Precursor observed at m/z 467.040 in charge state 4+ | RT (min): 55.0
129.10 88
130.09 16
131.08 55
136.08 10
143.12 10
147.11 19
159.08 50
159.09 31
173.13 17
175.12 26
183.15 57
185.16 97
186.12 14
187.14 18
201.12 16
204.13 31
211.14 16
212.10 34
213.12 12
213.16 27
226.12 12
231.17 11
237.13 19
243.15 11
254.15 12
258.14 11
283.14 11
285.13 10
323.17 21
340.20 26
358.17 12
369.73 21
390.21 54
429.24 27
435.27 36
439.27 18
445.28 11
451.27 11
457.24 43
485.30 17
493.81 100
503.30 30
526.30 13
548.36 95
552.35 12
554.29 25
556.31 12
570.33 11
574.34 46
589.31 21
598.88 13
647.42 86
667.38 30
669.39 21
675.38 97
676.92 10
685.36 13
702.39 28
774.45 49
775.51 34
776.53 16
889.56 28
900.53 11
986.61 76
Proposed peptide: LVDGKGVPIPNKVIFIR
ID confidence: secure
Mods: none | Share of listed intensity explained: 40% | Cleavages seen: 11 of 16 | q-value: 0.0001 | Residues whose order the peaks leave open: L1-V2, D3-K5, P8-I9, F15-I16
Peak assignments: 493.81 = y8++, 185.16 = a2, 548.36 = y4, 647.42 = y5, 986.61 = y8, 435.27 = y3, 775.51 = y6, 889.56 = y7, 213.16 = b2, 175.12 = y1, 340.20 = PNK internal, 669.39 = b7, 485.30 = y8-NH3++, 598.88 = y10++, 254.15 = GVP internal, 358.17 = DGKG internal, 552.35 = PNKVI internal, 570.33 = b6, 243.15 = GKG internal, 445.28 = y7++, 676.92 = y12++

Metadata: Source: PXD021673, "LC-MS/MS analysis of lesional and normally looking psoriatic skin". The material is from Homo sapiens. The sample was digested using trypsin. Fragmentation: HCD; instrument: Q Exactive.